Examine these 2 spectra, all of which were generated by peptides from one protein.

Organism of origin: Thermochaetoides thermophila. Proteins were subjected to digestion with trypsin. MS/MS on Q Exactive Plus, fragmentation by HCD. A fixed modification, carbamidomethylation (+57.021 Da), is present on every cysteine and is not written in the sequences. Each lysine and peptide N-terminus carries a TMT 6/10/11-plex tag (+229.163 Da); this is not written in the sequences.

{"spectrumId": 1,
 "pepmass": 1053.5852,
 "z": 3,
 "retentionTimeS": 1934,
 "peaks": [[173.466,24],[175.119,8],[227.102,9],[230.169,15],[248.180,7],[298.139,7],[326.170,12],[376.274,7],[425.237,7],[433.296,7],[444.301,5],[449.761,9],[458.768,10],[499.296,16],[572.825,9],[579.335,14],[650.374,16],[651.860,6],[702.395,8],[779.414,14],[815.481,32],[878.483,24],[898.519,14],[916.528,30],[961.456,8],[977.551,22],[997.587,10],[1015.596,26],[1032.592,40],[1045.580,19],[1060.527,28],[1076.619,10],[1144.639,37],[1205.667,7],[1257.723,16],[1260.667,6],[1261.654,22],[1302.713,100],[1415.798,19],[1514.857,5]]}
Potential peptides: {"TISNGLTVELNDGTVLPEVVVEAPLGHR": "very likely, 90%"}
Identified fragments: 175.12 is y1, 227.10 is int(PE), 230.17 is intact tag, 298.14 is int(EAP), 326.17 is int(PEV), 425.24 is int(PEVV), 444.30 is b2, 579.34 is y5, 650.37 is y6, 651.86 is y12++, 702.40 is b5, 779.41 is y7, 815.48 is b6, 878.48 is y8, 898.52 is b7-H2O, 916.53 is b7, 977.55 is y9, 997.59 is b8-H2O, 1015.60 is b8, 1076.62 is y10, 1144.64 is b9, 1205.67 is y11, 1257.72 is b10, 1302.71 is y12, 1415.80 is y13, 1514.86 is y14

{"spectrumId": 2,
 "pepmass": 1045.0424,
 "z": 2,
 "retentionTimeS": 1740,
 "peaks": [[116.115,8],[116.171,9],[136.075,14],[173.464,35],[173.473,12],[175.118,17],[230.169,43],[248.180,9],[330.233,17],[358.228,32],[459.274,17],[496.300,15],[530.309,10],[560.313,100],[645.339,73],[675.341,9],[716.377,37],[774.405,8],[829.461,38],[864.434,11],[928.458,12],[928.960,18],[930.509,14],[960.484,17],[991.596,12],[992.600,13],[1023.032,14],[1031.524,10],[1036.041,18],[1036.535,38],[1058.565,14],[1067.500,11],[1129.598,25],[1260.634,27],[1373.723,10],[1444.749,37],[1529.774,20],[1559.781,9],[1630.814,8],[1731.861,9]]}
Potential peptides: {"QTADAITQAWVDGQSLR": "near certain, 99%"}
Identified fragments: 175.12 is y1, 230.17 is intact tag, 330.23 is a1, 358.23 is b1, 459.27 is b2, 530.31 is b3, 560.31 is y5, 645.34 is b4, 675.34 is y6, 716.38 is b5, 774.41 is y7, 829.46 is b6, 930.51 is b7, 960.48 is y8, 1031.52 is y9, 1036.04 is prec-H2O++, 1036.54 is prec-NH3++, 1058.57 is b8, 1129.60 is b9, 1260.63 is y11, 1373.72 is y12, 1444.75 is y13, 1529.77 is b12, 1559.78 is y14, 1630.81 is y15, 1731.86 is y16

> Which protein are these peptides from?
2-methylcitrate dehydratase-like protein (CTHT_0013170, G0S1D1, Chaetomium thermophilum).

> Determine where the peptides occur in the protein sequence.
QTADAITQAWVDGQSLR (266-282), TISNGLTVELNDGTVLPEVVVEAPLGHR (478-505).

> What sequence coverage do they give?
Covered: 45 of 566 residues = 8%.